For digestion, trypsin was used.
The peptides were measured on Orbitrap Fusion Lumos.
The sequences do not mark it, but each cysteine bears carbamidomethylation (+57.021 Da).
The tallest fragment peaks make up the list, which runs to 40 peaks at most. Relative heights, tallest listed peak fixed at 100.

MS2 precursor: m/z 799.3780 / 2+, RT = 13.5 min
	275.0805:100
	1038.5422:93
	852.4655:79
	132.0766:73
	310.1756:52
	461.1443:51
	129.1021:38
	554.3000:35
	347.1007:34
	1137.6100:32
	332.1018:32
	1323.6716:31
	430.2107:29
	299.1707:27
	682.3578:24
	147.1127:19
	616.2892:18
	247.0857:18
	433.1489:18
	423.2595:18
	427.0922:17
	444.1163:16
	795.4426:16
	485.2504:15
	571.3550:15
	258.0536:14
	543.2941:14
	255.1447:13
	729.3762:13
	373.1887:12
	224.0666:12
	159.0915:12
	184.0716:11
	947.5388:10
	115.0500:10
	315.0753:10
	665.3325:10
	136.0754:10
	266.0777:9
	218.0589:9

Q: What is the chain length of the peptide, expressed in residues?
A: The peptide has 13 residues.

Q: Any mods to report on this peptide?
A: No, none to report.

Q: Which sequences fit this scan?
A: NCGEVWGLQMIYK
Estimated confidence: 99%

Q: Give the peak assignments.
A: 147.1127 -> y1 +K, 310.1756 -> y2 +Y, 423.2595 -> y3 +I, 554.3000 -> y4 +M, 682.3578 -> y5 +Q, 795.4426 -> y6 +L, 852.4655 -> y7 +G, 1038.5422 -> y8 +W, 1137.6100 -> y9 +V, 1323.6716 -> y11 +GE, 275.0805 -> b2 +NC, 332.1018 -> b3 +G, 461.1443 -> b4 +E, 129.1021 -> y1-H2O, 665.3325 -> y5-NH3, 258.0536 -> b2-NH3, 315.0753 -> b3-NH3, 444.1163 -> b4-NH3, 247.0857 -> a2, 433.1489 -> a4, 218.0589 -> internal CG, 299.1707 -> internal GLQ, 347.1007 -> internal CGE, 373.1887 -> internal LQM, 430.2107 -> internal GLQM, 485.2504 -> internal WGLQ, 136.0754 -> immonium Y, 159.0915 -> immonium W

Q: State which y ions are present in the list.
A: y1, y2, y3, y4, y5, y6, y7, y8, y9 and y11.